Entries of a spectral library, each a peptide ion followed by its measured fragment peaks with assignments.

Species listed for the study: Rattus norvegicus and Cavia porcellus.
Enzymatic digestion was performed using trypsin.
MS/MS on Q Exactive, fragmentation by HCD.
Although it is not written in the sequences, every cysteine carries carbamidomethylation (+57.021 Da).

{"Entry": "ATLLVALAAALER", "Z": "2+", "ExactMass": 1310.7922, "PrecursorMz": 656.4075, "masses": [101.0717, 102.0556, 104.0537, 110.0719, 115.0874, 120.0814, 129.0663, 129.1028, 130.0655, 130.0869, 132.0815, 136.0763, 141.1028, 143.1184, 147.1134, 155.0819, 157.1341, 158.0926, 159.0919, 169.0982, 169.1343, 170.0604, 171.1131, 173.0932, 173.1291, 175.1196, 183.1142, 183.1495, 185.1292, 185.1655, 187.1449, 197.1294, 199.1812, 201.0875, 201.1239, 211.1451, 213.1603, 215.1396, 219.1145, 226.1201, 227.1022, 227.1769, 228.1357, 233.1653, 240.1343, 242.1503, 243.1339, 254.1509, 256.1664, 258.1458, 265.1204, 268.1666, 286.1777, 303.1785, 551.3323, 559.3229, 630.3581, 676.4220, 682.3173, 743.4480, 789.4988, 814.4839, 829.3802, 913.5530], "heights": [17, 15, 9, 50, 7, 100, 6, 54, 11, 14, 9, 59, 7, 19, 24, 11, 21, 12, 41, 7, 6, 14, 11, 13, 17, 50, 6, 11, 35, 10, 11, 14, 11, 16, 15, 10, 9, 14, 7, 8, 8, 12, 10, 7, 6, 7, 6, 6, 24, 8, 6, 39, 9, 25, 6, 10, 15, 13, 7, 9, 8, 23, 7, 16], "ann": ["", "Imm-E", "", "", "", "", "", "", "", "", "", "", "", "", "", "b2-H2O", "", "y1-NH3", "", "", "", "", "", "b2", "", "y1", "", "", "", "", "", "", "", "", "", "", "", "", "", "", "", "", "", "", "", "", "", "", "", "", "", "b3-H2O", "b3", "", "", "y5", "y6", "", "", "y7", "", "y8", "", "y9"]}
Chance of being right: 99%

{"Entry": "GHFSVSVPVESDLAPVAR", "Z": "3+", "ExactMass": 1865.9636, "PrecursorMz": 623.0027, "masses": [129.1029, 130.0870, 136.0763, 141.1027, 143.1186, 147.1134, 158.0932, 159.0923, 169.0979, 169.1342, 173.1292, 175.1197, 183.1133, 183.1499, 185.1659, 187.1449, 195.0899, 197.1294, 199.1085, 199.1812, 200.1401, 201.1244, 215.1400, 228.1348, 229.1164, 240.1351, 242.1517, 243.1336, 244.1668, 256.1312, 268.1674, 300.1575, 312.1578, 326.1732, 342.1571, 411.1804, 425.2527, 429.1900, 442.2796, 510.2486, 513.3176, 528.2485, 579.2698, 597.2791, 615.2886, 626.4024, 678.3383, 696.3503, 714.3586, 731.3979, 741.4318, 755.4276, 813.4526, 828.4606, 830.4754, 832.4583, 900.4824, 933.5047, 939.4911, 943.5170, 957.5046, 969.5187, 1032.5708, 1056.5824], "heights": [75, 25, 50, 17, 20, 36, 17, 21, 19, 78, 41, 98, 25, 14, 15, 63, 30, 67, 19, 23, 45, 80, 62, 21, 28, 13, 15, 19, 19, 16, 19, 15, 13, 28, 18, 14, 24, 13, 100, 33, 79, 21, 17, 58, 22, 88, 29, 53, 37, 18, 35, 17, 20, 64, 24, 36, 13, 37, 19, 16, 63, 15, 41, 19], "ann": ["", "", "", "internal AP-CO", "", "", "y1-NH3", "", "internal AP", "internal VP-CO", "", "y1", "", "", "", "", "b2", "internal VP", "", "", "", "", "", "", "", "", "", "", "", "", "internal APV", "internal DLA", "", "internal PVE", "b3", "b4-H2O", "y4-NH3", "b4", "y4", "b5-H2O", "y5", "", "", "b6-H2O", "b6", "y6", "", "b7-H2O", "b7", "", "y7", "", "", "y8", "", "", "", "", "y9-H2O", "", "y9", "", "", "y10"]}
Chance of being right: 99%

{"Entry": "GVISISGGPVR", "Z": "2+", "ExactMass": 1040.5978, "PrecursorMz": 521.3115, "masses": [74.0608, 84.0451, 84.0815, 86.0972, 87.0560, 101.0716, 102.0556, 110.0720, 112.0875, 115.0872, 116.0713, 120.0814, 127.0871, 129.1029, 130.0869, 136.0762, 143.1185, 147.1134, 155.0821, 157.0978, 157.1341, 158.0920, 159.0770, 167.0564, 169.0976, 169.1342, 171.1135, 173.0927, 173.1291, 175.1196, 177.1029, 183.0769, 183.1133, 183.1499, 185.1295, 185.1654, 187.1087, 197.1294, 199.1813, 201.0871, 201.1242, 212.1039, 215.1396, 226.1196, 229.1173, 234.1469, 240.1353, 246.1824, 258.1445, 260.1982, 270.1806, 272.1727, 294.1831, 299.0626, 301.0613, 305.1833, 339.2041, 354.2157, 428.2637, 456.3193, 485.2853, 572.3171, 685.4046, 772.4334], "heights": [4, 10, 15, 100, 2, 7, 6, 12, 3, 3, 2, 36, 2, 30, 7, 13, 3, 9, 5, 8, 4, 4, 2, 3, 2, 5, 2, 4, 8, 17, 6, 2, 3, 2, 3, 3, 2, 5, 5, 2, 8, 2, 3, 2, 2, 2, 2, 2, 2, 2, 2, 3, 2, 7, 2, 2, 6, 2, 2, 2, 6, 16, 4, 7], "ann": ["", "", "", "Imm-L/I", "", "", "", "", "Imm-R-NH3", "", "", "", "internal GP-CO", "a2", "", "", "", "", "internal GP", "b2", "", "y1-NH3", "", "", "", "internal PV-CO", "", "", "internal IS-CO", "y1", "", "", "internal IS-H2O", "", "", "", "", "internal PV", "", "", "internal IS", "internal GGP", "", "", "", "", "internal ISG-H2O", "", "internal ISG", "", "b3", "", "", "", "", "", "b4-H2O", "y3-NH3", "y4", "", "y5", "y6", "y7", "y8"]}
Chance of being right: 99%

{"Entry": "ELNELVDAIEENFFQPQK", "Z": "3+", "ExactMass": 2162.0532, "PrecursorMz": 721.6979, "masses": [157.1339, 159.0923, 171.1136, 173.1292, 175.1197, 183.1138, 183.1500, 185.1655, 197.1295, 198.1234, 199.1820, 200.1031, 200.1403, 201.1244, 211.1453, 213.1604, 215.1040, 215.1397, 216.0975, 225.1245, 226.0844, 226.1195, 228.1352, 233.1657, 240.1352, 241.0822, 242.1509, 243.1340, 244.0925, 249.1606, 257.1617, 258.1451, 272.1719, 275.1716, 276.1343, 286.1414, 300.1562, 337.1882, 339.1679, 355.1255, 357.1788, 372.2256, 405.2254, 429.1996, 468.2071, 482.2753, 483.2583, 486.2199, 498.2702, 504.2996, 581.2938, 643.4020, 647.3561, 650.4042, 771.4481, 794.4269, 860.5389, 884.4367, 908.4688, 931.5846, 975.5422, 1037.5166, 1138.5912, 1139.6090], "heights": [8, 12, 12, 10, 24, 10, 19, 10, 17, 8, 7, 9, 8, 14, 11, 8, 9, 25, 9, 11, 16, 42, 11, 10, 14, 9, 8, 14, 35, 11, 9, 17, 15, 10, 10, 8, 11, 12, 24, 13, 23, 100, 14, 8, 22, 12, 25, 11, 11, 9, 14, 8, 15, 34, 7, 11, 20, 9, 10, 8, 20, 8, 8, 8], "ann": ["", "", "", "", "", "", "", "", "", "", "", "", "", "", "", "", "", "a2", "", "b2-H2O", "", "", "", "", "", "", "", "b2", "", "", "y2-H2O", "y2-NH3", "", "y2", "", "internal VDA", "internal DAI", "", "b3-H2O", "", "b3", "y3", "", "internal DAIE", "b4-H2O", "y4-H2O", "y4-NH3", "b4", "", "", "b5-H2O", "", "y5", "", "", "y6", "", "b8", "y7", "", "", "y8", "", ""]}
Chance of being right: 99%